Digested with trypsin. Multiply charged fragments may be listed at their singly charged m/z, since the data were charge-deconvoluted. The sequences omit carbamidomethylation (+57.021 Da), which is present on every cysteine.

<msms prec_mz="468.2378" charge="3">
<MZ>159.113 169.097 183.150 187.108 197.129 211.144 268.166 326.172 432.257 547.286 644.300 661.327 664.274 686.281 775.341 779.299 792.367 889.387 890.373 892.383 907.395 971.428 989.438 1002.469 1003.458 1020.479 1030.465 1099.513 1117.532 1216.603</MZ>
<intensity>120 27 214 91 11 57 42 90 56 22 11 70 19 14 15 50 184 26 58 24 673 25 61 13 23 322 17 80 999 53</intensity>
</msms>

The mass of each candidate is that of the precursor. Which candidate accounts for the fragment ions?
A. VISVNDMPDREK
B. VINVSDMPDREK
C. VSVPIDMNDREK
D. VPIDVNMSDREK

C (VSVPIDMNDREK). Matched b and y ions stand at 2 for A, 2 for B, 9 for C and 3 for D.

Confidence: 99%
Ion assignments:
mz,ion
1117.53,y9
907.40,y7
1020.48,y8
183.15,int PI-CO
792.37,y6
159.11,a2
187.11,b2
326.17,int PID
1099.51,y9-H2O
661.33,y5
890.37,y7-NH3
211.14,int PI
432.26,y3
1216.60,y10
268.17,b3-H2O
169.10,b2-H2O
889.39,y7-H2O
1003.46,y8-NH3
547.29,y4
775.34,y6-NH3
686.28,int PIDMND
1002.47,y8-H2O
197.13,int VP
644.30,y5-NH3